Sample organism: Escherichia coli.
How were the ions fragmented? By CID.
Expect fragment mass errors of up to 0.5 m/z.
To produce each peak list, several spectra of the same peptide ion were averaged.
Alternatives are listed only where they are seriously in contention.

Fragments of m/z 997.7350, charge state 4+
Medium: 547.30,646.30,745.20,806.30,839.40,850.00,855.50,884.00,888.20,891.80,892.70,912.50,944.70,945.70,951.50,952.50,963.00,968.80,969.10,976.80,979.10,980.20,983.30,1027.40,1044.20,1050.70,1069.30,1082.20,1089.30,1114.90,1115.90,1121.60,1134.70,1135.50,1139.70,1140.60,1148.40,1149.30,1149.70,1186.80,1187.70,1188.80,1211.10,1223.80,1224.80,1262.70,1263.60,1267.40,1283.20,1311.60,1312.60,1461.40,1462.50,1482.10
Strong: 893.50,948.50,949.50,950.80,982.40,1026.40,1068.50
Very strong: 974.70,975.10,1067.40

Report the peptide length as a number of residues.
Residues: 41.

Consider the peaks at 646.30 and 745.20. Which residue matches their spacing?
A difference of 98.90 is observed; it matches valine (V), residue mass 99.07.

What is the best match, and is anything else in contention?
ASAAESAGGHLDPQNTGKHEGPEGAGHLGDLPALVVNNDGK, probability 0.99

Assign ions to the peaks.
547.30: y5 | 646.30: y6 | 745.20: y7 | 839.40: b10 | 855.50: b27³⁺ or y26-H2O³⁺ | 912.50: y9-NH3 or b29³⁺ | 950.80: b30³⁺ | 974.70: y29³⁺ | 980.20: b20²⁺ | 1026.40: y10 | 1027.40: y10 isotope | 1050.70: y31³⁺ | 1067.40: b12 | 1068.50: b12 isotope | 1139.70: y11 or y23-H2O²⁺ | 1311.60: y13 | 1312.60: y13 isotope | 1461.40: y29²⁺ | 1482.10: b31²⁺

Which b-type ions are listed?
b10, b12, b20, b30 and b31.

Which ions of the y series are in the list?
y5, y6, y7, y10, y13, y29 and y31.

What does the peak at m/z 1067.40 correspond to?
For m/z 1067.40, the assignment is b12: the first 12 residues (ASAAESAGGHLD), charge 1+.

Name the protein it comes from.
Superoxide dismutase [Cu-Zn] (sodC, P0AGD1), residues 83 to 123.